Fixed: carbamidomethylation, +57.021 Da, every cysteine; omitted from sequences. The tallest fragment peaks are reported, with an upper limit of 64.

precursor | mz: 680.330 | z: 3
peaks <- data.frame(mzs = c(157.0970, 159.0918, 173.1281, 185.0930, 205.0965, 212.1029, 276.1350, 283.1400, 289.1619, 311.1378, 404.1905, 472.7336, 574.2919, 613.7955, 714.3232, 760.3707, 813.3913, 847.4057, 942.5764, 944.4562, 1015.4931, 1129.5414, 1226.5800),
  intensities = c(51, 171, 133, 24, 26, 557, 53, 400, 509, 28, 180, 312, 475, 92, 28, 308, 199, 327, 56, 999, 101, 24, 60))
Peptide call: FGAQFYVPNAPSWGLDNR, probability 99%
Modified residues: none
Chemical formula: C95H131N25O26
Calculated mass: 2037.9697 Da
Cleavages seen: 12 of 17
Order not fixed by the main ion series: F1-G2, F5-Y6, G14-D16, N17-R18
Peak assignments: 289.16 y2, 574.29 y5, 760.37 y6, 847.41 y7, 944.46 y8, 472.73 y8 2+, 1015.49 y9, 1129.54 y10, 1226.58 y11, 613.80 y11 2+, 205.10 b2, 276.14 b3, 404.19 b4, 714.32 b6, 813.39 b7, 157.10 internal PS-CO, 185.09 internal PS, 212.10 internal PN, 283.14 internal PNA, 311.14 internal FY, 159.09 imm. W

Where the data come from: The sample material stems from Pseudomonas putida KT2440. The sample: strain: PaW85 (KT2440 isogenic); material: whole cells; genotype: truA deletion; medium: M9 glucose + casamino acids; time: mid-log phase. Peptides were generated by digestion with trypsin. Acquisition instrument: LTQ Orbitrap XL.